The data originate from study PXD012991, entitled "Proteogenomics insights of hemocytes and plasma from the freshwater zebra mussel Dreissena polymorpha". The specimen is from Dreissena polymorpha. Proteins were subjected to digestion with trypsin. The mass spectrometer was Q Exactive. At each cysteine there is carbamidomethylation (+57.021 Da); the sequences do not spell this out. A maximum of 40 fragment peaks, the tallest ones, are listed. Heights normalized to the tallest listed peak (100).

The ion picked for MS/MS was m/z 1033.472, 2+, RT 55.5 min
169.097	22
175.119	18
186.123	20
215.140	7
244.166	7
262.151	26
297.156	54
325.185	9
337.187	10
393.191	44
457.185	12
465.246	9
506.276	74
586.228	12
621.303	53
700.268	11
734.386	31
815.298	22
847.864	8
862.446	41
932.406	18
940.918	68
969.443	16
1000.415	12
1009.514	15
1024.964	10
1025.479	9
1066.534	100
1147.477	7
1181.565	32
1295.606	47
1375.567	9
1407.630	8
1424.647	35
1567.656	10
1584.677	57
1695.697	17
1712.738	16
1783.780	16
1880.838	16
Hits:
1) GKPAQCENDGFQIDIMSR (confidence 0.99)
Modifications: only the fixed ones | Elemental formula: C85H136N26O30S2 | Calculated monoisotopic mass: 2064.9357 Da | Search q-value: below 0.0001 | Protein match: Uncharacterized protein (DPMN_145644, A0A9D4J1D9) | Taxon: Dreissena polymorpha | Neutral mass: 2064.929 Da
Fragment annotation: 175.12 is y1 +R; 262.15 is y2 +S; 393.19 is y3 +M; 506.28 is y4 +I; 621.30 is y5 +D; 734.39 is y6 +I; 862.45 is y7 +Q; 1009.51 is y8 +F; 1066.53 is y9 +G; 1181.57 is y10 +D; 1295.61 is y11 +N; 1424.65 is y12 +E; 1584.68 is y13 +C; 1712.74 is y14 +Q; 1783.78 is y15 +A; 1880.84 is y16 +P; 940.92 is y16^2+; 186.12 is b2 +GK; 1000.42 is b9; 1407.63 is y12-NH3; 1567.66 is y13-NH3; 1695.70 is y14-NH3; 847.86 is y14-H2O^2+; 932.41 is y16-NH3^2+; 169.10 is b2-NH3; 337.19 is b4-NH3; 465.25 is b5-NH3; 1024.96 is precursor-NH3^2+; 297.16 is int(PAQ); 457.19 is int(PAQC); 586.23 is int(PAQCE); 700.27 is int(PAQCEN)